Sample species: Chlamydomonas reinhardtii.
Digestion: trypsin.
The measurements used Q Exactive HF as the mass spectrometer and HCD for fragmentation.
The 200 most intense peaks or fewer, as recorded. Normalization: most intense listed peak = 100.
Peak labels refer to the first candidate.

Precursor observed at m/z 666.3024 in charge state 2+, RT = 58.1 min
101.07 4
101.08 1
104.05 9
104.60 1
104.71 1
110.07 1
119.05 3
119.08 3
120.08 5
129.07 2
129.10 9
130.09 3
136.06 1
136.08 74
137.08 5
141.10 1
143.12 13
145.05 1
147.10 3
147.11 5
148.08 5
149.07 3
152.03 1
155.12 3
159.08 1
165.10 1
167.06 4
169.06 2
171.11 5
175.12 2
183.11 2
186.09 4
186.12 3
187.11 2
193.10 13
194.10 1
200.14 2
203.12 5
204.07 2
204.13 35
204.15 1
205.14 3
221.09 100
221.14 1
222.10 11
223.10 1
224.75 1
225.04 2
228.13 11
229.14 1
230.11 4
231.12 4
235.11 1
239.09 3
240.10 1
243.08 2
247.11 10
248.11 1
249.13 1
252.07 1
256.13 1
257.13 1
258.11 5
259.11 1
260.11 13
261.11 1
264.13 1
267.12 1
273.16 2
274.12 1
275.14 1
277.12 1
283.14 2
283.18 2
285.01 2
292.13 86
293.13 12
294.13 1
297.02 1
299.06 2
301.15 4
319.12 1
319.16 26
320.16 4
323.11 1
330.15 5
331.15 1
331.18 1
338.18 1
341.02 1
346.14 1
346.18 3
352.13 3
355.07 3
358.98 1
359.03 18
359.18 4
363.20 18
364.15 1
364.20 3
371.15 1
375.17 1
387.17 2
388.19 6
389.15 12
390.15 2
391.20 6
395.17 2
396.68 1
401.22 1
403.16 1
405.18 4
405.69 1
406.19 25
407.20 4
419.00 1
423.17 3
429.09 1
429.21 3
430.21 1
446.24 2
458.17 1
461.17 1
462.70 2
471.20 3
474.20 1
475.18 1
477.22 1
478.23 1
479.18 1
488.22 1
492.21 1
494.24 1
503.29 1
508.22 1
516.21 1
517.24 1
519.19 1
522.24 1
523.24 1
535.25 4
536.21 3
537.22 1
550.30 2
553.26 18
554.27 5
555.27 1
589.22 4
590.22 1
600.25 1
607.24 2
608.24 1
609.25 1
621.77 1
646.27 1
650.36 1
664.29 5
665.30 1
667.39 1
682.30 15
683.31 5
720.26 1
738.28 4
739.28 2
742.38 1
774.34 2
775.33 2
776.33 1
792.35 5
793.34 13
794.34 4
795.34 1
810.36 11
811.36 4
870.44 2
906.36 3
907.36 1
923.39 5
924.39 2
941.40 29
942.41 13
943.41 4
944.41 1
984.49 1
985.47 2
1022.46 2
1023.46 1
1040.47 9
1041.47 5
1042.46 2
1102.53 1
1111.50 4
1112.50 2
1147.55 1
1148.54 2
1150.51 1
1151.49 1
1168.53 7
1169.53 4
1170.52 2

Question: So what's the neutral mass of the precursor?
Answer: 1330.590 Da, found by subtracting 1.00728 from the m/z and multiplying the difference by 2.

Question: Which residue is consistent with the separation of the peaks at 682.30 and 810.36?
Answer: The residue matching the gap of 128.06 is glutamine (Q), residue mass 128.06.

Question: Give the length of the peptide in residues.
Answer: It has 12 residues.

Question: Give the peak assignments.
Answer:
immonium Q 101.07
immonium M 104.05
immonium F 120.08
internal GA 129.07
y1-18 129.10
y1-17 130.09
immonium Y 136.08
immonium Y+i 137.08
internal AV-28 143.12
y1 147.11
internal AV 171.11
y2-18 186.12
y2-17 187.11
a2 193.10
a2+i 194.10
internal VM-28 203.12
y2 204.13
y2+i 205.14
b2 221.09
b2+i 222.10
b2+2i 223.10
internal GAV 228.13
internal GAV+i 229.14
internal QE-28 230.11
internal VM 231.12
internal QE-18 240.10
internal QE 258.11
internal EF-18 259.11
internal MQ 260.11
internal MQ+i 261.11
a3 264.13
b3-18 274.12
internal EF 277.12
b3 292.13
b3+i 293.13
b3+2i 294.13
y3-18 301.15
y3 319.16
y3+i 320.16
internal EFS-18 346.14
internal VMQ 359.18
a4 363.20
internal EFS 364.15
a4+i 364.20
internal QEF-18 387.17
y4-18 388.19
internal MQE 389.15
internal MQE+i 390.15
b4 391.20
y7-18^2 396.68
internal QEF 405.18
y7^2 405.69
y4 406.19
y4+i 407.20
internal AVMQ 430.21
y8-17^2 462.70
y8^2 471.20
internal EFSN(deam) 479.18
internal VMQE 488.22
internal QEFS 492.21
a5 494.24
b5 522.24
y5-18 535.25
internal MQEF 536.21
y5 553.26
y5+i 554.27
y5+2i 555.27
y6-18 664.29
y6-18+i 665.30
y6 682.30
y6+i 683.31
y7-18 792.35
y7-17 793.34
y7-17+i 794.34
y7 810.36
y7+i 811.36
y8-18 923.39
y8-18+i 924.39
y8 941.40
y8+i 942.41
y8+2i 943.41
y8+3i 944.41
y9-18 1022.46
y9-18+i 1023.46
y9 1040.47
y9+i 1041.47
y9+2i 1042.46
y10 1111.50
y10+i 1112.50
y11-18 1150.51
y11 1168.53
y11+i 1169.53

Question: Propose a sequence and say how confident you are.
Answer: YGAVMQEFSN(deam)GK
Certainty: high

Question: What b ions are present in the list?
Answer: b2, b3, b4 and b5.